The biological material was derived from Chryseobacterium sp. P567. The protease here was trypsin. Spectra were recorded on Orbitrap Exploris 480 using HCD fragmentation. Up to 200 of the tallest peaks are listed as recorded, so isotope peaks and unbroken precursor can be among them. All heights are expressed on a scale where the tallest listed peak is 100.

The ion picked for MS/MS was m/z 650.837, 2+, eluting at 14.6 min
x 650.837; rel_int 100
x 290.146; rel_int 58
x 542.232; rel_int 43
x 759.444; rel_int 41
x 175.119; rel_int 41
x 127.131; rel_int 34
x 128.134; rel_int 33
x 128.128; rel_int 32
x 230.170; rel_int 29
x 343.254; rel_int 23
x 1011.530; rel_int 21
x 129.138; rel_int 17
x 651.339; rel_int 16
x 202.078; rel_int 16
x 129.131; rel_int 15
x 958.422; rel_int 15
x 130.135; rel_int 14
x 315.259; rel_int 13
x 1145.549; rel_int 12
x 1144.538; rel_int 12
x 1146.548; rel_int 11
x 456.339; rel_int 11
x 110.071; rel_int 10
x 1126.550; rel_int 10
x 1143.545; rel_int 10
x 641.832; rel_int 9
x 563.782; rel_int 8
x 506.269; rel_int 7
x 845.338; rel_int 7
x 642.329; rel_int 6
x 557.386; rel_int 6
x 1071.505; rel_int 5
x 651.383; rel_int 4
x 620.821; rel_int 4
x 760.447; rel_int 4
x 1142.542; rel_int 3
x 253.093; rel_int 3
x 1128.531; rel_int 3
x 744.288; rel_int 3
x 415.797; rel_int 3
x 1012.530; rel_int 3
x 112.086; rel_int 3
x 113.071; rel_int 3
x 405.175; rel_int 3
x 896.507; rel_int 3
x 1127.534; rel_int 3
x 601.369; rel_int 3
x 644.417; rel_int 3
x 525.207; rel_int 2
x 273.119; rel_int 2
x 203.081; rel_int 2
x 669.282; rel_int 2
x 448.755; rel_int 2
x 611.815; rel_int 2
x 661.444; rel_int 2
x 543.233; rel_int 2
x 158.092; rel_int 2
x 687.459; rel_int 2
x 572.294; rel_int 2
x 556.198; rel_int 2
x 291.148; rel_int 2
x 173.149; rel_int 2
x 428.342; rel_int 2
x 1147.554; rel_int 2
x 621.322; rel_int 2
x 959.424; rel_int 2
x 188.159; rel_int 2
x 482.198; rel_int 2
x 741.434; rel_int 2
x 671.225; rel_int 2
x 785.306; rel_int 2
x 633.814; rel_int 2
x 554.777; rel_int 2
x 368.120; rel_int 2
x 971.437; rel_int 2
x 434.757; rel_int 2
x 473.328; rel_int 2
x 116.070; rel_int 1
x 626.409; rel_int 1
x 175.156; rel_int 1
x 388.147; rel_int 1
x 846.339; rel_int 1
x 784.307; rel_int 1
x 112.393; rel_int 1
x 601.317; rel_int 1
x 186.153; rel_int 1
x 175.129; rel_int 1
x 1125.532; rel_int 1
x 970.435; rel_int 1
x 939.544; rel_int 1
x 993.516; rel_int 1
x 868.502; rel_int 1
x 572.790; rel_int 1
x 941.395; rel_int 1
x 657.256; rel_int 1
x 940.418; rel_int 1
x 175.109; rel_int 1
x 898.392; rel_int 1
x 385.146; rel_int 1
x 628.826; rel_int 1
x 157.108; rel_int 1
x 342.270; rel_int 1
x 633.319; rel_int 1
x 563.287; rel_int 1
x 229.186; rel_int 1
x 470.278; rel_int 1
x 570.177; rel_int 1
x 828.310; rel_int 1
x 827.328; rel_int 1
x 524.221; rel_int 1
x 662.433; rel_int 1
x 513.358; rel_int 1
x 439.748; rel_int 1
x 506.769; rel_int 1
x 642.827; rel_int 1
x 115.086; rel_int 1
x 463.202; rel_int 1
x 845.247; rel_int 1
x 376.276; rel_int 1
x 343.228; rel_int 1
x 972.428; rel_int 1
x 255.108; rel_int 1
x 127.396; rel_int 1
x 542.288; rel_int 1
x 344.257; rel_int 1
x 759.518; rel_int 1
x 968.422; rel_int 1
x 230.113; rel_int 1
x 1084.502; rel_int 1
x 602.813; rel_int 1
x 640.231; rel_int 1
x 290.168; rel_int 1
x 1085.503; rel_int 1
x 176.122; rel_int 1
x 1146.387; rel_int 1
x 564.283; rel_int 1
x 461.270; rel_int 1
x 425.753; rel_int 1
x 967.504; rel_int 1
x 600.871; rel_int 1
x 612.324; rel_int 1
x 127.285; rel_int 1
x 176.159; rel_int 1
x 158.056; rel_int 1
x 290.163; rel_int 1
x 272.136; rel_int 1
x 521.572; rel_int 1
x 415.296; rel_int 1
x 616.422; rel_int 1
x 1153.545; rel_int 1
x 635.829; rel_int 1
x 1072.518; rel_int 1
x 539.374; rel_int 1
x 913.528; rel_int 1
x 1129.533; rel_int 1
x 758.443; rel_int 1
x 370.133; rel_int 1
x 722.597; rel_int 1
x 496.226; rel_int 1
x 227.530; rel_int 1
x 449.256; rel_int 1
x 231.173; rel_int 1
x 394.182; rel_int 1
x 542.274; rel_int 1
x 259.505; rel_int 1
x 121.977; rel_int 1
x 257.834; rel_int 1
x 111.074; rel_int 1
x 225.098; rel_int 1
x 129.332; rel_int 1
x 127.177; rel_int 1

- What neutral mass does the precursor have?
  1299.659 Da, which is the difference m/z − 1.00728 multiplied by 2.

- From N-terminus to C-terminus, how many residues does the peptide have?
  Residues: 9.

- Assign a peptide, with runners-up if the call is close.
  [+229.1629]-IITSDHDDR
P(correct): 99%

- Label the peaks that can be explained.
  p++ 650.837
y2+ 290.146
y4+ 542.232
b5+ 759.444
y1+ 175.119
tag reporter 127.131
tag reporter 128.134
tag reporter 128.128
cleaved tag 230.170
b1+ 343.254
b7+ 1011.530
tag reporter 129.138
p++ iso1 651.339
tag reporter 129.131
y8+ 958.422
tag reporter 130.135
a1+ 315.259
b2+ 456.339
H immonium 110.071
b8+ 1126.550
p-H2O++ 641.832
b8++ 563.782
b7++ 506.269
y7+ 845.338
p-H2O++ iso1 642.329
b3+ 557.386
b5+ iso1 760.447
int(DH) 253.093
y6+ 744.288
b7+ iso1 1012.530
R-NH3 immonium 112.086
y3+ 405.175
b6+ 896.507
b4+ 644.417
y4-NH3+ 525.207
y2-NH3+ 273.119
b6++ 448.755
y4+ iso1 543.233
y1-NH3+ 158.092
y2+ iso1 291.148
a2+ 428.342
y8+ iso1 959.424
b5-H2O+ 741.434
b8-H2O++ 554.777
int(DHD) 368.120
b4-H2O+ 626.409
y3-NH3+ 388.147
y7+ iso1 846.339
b7-H2O+ 993.516
y8-NH3+ 941.395
y5+ 657.256
y8-H2O+ 940.418
y1-H2O+ 157.108
y7-NH3+ 828.310
y7-H2O+ 827.328
y4-H2O+ 524.221
b6-H2O++ 439.748
b7++ iso1 506.769
p-H2O++ iso2 642.827
b1+ iso1 344.257
y5-NH3+ 640.231
y1+ iso1 176.122
b8++ iso1 564.283
y2-H2O+ 272.136
a4+ 616.422
b3-H2O+ 539.374
b6++ iso1 449.256
cleaved tag iso1 231.173
H immonium iso1 111.074
int(DH-CO) 225.098

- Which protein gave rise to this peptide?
  prolyl oligopeptidase (EU348_13480, A0A411DP54, Chryseobacterium indologenes), residues 631 to 639 (other genes whose proteins hold it: 5).

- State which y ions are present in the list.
  y1, y2, y3, y4, y5, y6, y7 and y8.

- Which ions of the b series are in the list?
  b1, b2, b3, b4, b5, b6, b7 and b8.